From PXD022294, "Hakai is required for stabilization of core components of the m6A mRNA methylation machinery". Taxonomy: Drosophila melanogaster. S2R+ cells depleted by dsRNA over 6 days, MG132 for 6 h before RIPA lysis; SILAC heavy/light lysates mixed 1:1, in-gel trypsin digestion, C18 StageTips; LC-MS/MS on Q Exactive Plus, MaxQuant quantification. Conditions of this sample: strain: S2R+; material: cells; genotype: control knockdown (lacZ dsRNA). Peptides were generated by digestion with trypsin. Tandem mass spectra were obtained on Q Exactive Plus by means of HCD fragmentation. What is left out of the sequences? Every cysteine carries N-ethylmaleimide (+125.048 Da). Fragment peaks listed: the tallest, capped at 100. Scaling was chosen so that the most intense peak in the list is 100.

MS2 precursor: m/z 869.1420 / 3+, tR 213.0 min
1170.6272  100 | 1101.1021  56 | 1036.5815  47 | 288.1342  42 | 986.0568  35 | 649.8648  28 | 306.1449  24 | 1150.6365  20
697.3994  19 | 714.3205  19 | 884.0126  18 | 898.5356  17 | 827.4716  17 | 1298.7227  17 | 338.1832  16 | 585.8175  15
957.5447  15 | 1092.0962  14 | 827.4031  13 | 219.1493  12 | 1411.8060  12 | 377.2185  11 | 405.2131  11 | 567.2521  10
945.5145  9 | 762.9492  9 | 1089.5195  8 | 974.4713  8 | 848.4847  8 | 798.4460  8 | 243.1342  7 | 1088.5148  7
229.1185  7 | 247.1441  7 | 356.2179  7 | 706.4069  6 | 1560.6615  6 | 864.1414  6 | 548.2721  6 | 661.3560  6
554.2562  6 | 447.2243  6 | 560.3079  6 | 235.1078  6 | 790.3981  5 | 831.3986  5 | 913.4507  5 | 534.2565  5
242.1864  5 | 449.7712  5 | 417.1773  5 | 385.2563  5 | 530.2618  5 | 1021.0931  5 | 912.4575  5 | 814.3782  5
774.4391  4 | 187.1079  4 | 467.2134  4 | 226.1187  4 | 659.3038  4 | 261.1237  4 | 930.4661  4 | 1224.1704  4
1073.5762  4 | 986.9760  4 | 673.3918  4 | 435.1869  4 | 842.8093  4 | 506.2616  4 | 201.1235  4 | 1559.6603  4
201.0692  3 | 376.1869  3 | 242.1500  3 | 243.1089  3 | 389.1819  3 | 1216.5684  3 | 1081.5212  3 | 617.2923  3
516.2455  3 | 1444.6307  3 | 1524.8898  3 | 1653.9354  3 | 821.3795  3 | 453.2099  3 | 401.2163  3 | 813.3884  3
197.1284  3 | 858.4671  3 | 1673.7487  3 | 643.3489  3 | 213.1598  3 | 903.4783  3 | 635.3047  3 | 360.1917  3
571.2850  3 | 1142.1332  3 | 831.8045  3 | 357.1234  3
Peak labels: 385.2563 y_3; 697.3994 y_6; 798.4460 y_7; 945.5145 y_8; 1073.5762 y_9; 1170.6272 y_10; 585.8175 y_10^2; 1298.7227 y_11; 649.8648 y_11^2; 1411.8060 y_12; 706.4069 y_12^2; 1524.8898 y_13; 762.9492 y_13^2; 1653.9354 y_14; 827.4716 y_14^2; 884.0126 y_15^2; 957.5447 y_16^2; 986.0568 y_17^2; 1036.5815 y_18^2; 1101.1021 y_19^2; 1150.6365 y_20^2; 1224.1704 y_21^2; 306.1449 b_3; 405.2131 b_4; 534.2565 b_5; 635.3047 b_6; 1081.5212 b_10; 1092.0962 y_19-H2O^2; 1142.1332 y_20-NH3^2; 288.1342 b_3-H2O; 516.2455 b_5-H2O; 617.2923 b_6-H2O; 821.3795 b_8-H2O; 377.2185 a_4; 506.2616 a_5; 201.1235 internal VE-CO; 219.1493 internal FV-CO; 226.1187 internal PQ; 229.1185 internal VE; 235.1078 internal SF; 242.1864 internal LK; 243.1342 internal LE; 247.1441 internal FV; 356.2179 internal LEI; 376.1869 internal FVE; 435.1869 internal ETGF; 447.2243 internal GFLE; 571.2850 internal PQFTP
Candidate: ASFVETGFLEILKPQFTPSQPLR (99%)
Calculated monoisotopic mass: 2604.3952 Da | Precursor error: +3.5 ppm | Cleavages seen: 17 of 22 | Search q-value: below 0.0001 | Neutral mass: 2604.404 Da | Stretches of unproven order: A1-S2, P18-Q20, P21-R23